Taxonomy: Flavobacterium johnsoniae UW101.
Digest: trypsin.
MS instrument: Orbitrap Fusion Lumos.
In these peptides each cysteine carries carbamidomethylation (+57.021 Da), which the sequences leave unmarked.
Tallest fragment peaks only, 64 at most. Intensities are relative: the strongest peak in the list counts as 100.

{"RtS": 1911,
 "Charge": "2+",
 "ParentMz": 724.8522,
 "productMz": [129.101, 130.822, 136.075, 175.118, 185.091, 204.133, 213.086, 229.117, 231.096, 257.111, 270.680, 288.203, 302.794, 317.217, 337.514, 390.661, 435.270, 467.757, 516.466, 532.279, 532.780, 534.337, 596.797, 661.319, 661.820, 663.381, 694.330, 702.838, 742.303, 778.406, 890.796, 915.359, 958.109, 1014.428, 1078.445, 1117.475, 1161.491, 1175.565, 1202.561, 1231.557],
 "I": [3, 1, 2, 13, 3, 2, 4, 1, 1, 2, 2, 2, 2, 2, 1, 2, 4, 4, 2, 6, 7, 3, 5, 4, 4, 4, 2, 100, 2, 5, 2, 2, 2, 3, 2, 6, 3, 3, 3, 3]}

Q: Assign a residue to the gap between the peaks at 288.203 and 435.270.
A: Difference 147.067, in line with phenylalanine (F) (residue mass 147.068).

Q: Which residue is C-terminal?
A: Arginine (R).

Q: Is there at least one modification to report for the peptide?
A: The answer is yes: an acetaldehyde adduct on the N-terminus.

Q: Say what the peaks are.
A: {"y1": 175.118, "y2": 288.203, "y3": 435.270, "y4": 534.337, "y5": 663.381, "y6": 778.406, "y7++": 467.757, "y8++": 532.279, "y9++": 596.797, "y10++": 661.319, "b2": 257.111, "b7": 915.359, "b8": 1014.428, "b9": 1161.491, "y9-NH3": 1175.565, "a2": 229.117, "y8++ M+1": 532.780, "y10++ M+1": 661.820}

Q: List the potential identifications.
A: (+26.02)-TEEERDEVFIR
Certainty: 0.85
Lower-ranked matches: other (0.15)

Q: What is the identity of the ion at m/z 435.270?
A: Assignment for m/z 435.270: y3, i.e. the last 3 residues (FIR), charge 1+.

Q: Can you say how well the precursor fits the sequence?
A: Compared with the calculated m/z (724.8544), the error amounts to -3.1 ppm.

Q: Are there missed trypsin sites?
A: 1 in total, after R5.